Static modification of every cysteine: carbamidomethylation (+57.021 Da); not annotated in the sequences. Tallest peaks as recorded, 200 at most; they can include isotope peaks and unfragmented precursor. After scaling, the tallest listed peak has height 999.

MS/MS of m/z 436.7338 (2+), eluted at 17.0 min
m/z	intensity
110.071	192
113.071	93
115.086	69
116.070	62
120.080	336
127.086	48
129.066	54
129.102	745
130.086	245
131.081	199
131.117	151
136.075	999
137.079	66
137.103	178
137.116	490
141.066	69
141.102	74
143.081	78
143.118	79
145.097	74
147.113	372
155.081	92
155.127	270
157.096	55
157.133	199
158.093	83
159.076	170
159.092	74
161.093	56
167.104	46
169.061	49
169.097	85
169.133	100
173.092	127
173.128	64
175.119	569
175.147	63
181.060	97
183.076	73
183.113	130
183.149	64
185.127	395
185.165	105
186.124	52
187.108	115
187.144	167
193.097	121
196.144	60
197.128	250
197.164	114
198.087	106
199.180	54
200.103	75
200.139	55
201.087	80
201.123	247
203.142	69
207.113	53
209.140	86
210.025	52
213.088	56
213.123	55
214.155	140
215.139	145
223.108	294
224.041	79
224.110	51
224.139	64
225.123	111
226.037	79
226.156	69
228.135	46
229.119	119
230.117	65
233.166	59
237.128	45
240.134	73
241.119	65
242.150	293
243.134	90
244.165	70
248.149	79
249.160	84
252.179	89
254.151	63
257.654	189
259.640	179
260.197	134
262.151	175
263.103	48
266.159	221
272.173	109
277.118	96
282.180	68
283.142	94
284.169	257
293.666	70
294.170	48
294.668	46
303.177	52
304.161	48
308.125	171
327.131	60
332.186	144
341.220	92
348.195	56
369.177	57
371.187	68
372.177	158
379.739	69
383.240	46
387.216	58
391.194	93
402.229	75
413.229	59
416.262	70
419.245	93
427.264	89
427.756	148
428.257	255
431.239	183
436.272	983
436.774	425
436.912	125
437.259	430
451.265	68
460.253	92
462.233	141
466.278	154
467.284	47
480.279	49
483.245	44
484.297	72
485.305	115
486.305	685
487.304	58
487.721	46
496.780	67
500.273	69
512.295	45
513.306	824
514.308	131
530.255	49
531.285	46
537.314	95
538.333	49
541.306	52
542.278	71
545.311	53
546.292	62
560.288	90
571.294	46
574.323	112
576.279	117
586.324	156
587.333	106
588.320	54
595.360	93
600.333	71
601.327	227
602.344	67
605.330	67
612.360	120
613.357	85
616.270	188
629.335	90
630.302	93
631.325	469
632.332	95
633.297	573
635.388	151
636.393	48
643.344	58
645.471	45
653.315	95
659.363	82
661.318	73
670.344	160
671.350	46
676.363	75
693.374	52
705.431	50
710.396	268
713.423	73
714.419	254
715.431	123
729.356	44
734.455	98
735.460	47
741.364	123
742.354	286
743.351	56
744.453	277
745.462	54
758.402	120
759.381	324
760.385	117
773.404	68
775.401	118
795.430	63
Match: IQAEFEK[Label:13C(6)15N(2)]
Probability correct: 99%
Could also be: none close
Calculated mass: 871.4531 Da
Precursor mass error: -0.0 ppm
Protein match: Splicing factor 3A subunit 3 (SF3A3, Q12874)
Position in protein: 213-219
Taxon: Homo sapiens
Measured neutral mass: 871.453 Da
Order not fixed by the main ion series: none
Fragment annotation: 120.080 [immonium F], 137.116 [y1-18], 155.127 [y1], 214.155 [a2], 224.139 [b2-18], 225.123 [b2-17], 242.150 [b2], 266.159 [y2-18], 284.169 [y2], 371.187 [y6-18^2+], 413.229 [y3-18], 431.239 [y3], 542.278 [y4-18], 560.288 [y4], 571.294 [b5-18], 631.325 [y5], 632.332 [y5 13C], 741.364 [y6-18], 742.354 [y6-17], 743.351 [y6-17 13C], 759.381 [y6], 760.385 [y6 13C]

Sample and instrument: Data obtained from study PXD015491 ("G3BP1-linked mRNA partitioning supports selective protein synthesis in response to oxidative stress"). The sample material stems from Homo sapiens. Recorded for this sample: strain: PC-3; material: cells; extract: streptavidin pull-down of APEX-biotinylated proteins; silac mix: light empty-vector APEX control and heavy APEX-G3BP1. Digestion was done with trypsin. Instrument: Orbitrap Fusion Lumos, HCD.